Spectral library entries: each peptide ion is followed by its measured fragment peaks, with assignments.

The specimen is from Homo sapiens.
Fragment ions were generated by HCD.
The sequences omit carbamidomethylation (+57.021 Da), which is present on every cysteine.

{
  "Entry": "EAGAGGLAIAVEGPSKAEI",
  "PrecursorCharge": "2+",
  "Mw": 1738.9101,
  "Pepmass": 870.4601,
  "peak_mz": [425.1763,775.4177,136.0755,129.1021,701.3818,313.1860,538.2608,1000.5295,370.2082,570.2886,609.2956,368.1554,258.1078,1184.6444,830.4258,644.3596,201.0864,183.0759,929.4870,627.3083,173.0919,155.0807,906.4642,1113.6025,740.3962,283.1393,528.2722,427.2315,311.1345,299.1699,399.2332,243.1336,173.1280,441.2451,212.1020,552.2789,183.1485,499.2503,812.4172,699.3356,201.1231,223.1075,556.2727,510.2636,228.1339,481.2420,669.3574,120.0805,478.2507,722.3790,197.1287,1411.7799,460.2763,240.0976,513.2672,356.1924,216.1337,982.5175,599.3160,498.2669,301.1506,147.1128,511.2513,443.1892],
  "RelativeIntensity": [100,82,77,61,60,53,50,47,45,44,42,42,41,38,36,36,33,33,31,30,29,28,28,27,26,26,25,25,24,24,23,23,22,22,22,22,21,21,20,20,20,19,19,18,18,18,18,17,17,17,17,17,16,15,15,15,15,15,14,14,14,13,13,13],
  "ion": ["b6-H2O+","","","","y7+","PSK internal","b7-H2O+","y10+","GPSK internal","","b8-H2O+","b5-H2O+","b3+","y12+","y8+","y6+","b2+","b2-H2O+","y9+","b8+","a2+","GP internal","","y11+","b9+","","","","b4-H2O+","AGGL internal","","y2-H2O+","","","","","","","y8-H2O+","","","","b7+","","GGL internal","","","","","b9-H2O+","","y15+","y4+","b3-H2O+","PSKAE internal","","SK internal","y10-H2O+","a8+","","","","","b6+"]
}
Estimated confidence: 99%

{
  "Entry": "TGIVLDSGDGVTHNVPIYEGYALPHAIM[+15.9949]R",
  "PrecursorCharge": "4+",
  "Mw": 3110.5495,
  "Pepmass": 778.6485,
  "peak_mz": [740.3871,272.1602,676.3889,136.0757,370.6970,914.4537,371.2341,185.1647,876.7571,120.0809,824.4244,823.9202,213.1597,780.4069,628.3419,853.4831,947.4775,924.5102,838.4108,1095.5112,137.1165,343.2339,159.0762,982.4239,1144.5990,829.4306,943.5162,227.1395,976.4971,211.1440,809.4019,791.4028,1047.5414,792.4204,718.8555,944.9478,867.3954,314.6746,893.4507,175.1193,1049.5295,758.4066,456.3173,1194.5698,930.4850,183.1492,484.3146,828.3902,854.4724,926.4907,129.1023,888.4002,159.0913,1192.5629,994.5020,752.0551,1048.5284,244.1653,908.4578,855.4448,643.3318,1057.5211,1273.6353,929.4938],
  "RelativeIntensity": [100,99,41,40,37,34,32,30,28,24,24,21,20,19,18,17,17,17,16,15,14,14,14,14,12,11,11,11,11,10,10,10,10,10,9,9,9,9,9,9,9,9,9,9,9,9,9,9,9,9,8,8,8,8,8,8,8,8,8,8,8,8,8,7],
  "ion": ["y6+","b3+","y6-CH4SO+","immonium Y","y6++","y25+++","b4+","IV-CO internal","y24+++","","y14++ M+1","y14++","IV internal","","","y7+","y26+++","y8+","y23+++","","","a4+","b2+","","y10+","b17-H2O++","","","","PI internal","y22+++","","","","y12++","","","","","y1+","y18++","","a5+","","y16++","PI-CO internal","b5+","","","","","","","","","y20+++","","a3+","","","y5+","","y11+",""]
}
Estimated confidence: 99%

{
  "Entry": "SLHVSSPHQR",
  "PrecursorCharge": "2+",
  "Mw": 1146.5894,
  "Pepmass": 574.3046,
  "peak_mz": [711.3566,810.4260,338.1838,110.0722,320.1733,474.2465,237.1357,209.1405,537.2941,624.3234,173.1294,261.1198,437.2516,465.2409,244.0943,175.1201,694.3350,947.4849,138.0670,290.1630,226.0832,793.4084,276.1472,164.1193,235.1199,303.1795,363.1805,296.1989,251.1514,520.2643,409.2588,433.8167,147.0771,465.7363,693.3441,201.1247,227.0678,320.2091,681.3400,302.1628,812.4212,792.4150,266.1263,237.1136,286.1521,433.8700,228.1348,393.1879,209.1206,132.0777,374.2061],
  "RelativeIntensity": [100,52,44,38,31,31,22,21,16,13,8,7,6,6,6,6,5,4,4,4,4,4,4,4,3,3,3,3,3,3,3,3,2,2,2,2,2,1,1,1,1,1,1,1,1,1,1,1,1,1,1],
  "ion": ["y6+","y7+","b3+","immonium H","b3-H2O+","y8++","HV internal","HV-CO internal","y4+","y5+","a2+","","b4+","y8-H2O++","","y1+","y6-NH3+","y8+","","","","","","","PH internal","y2+","PHQ internal","","LH internal","y4-NH3+","a4+","","","y8-NH3++","y6-H2O+","b2+","","","","","","y7-H2O+","HQ internal","","y2-NH3+","","","","","",""]
}
Estimated confidence: 99%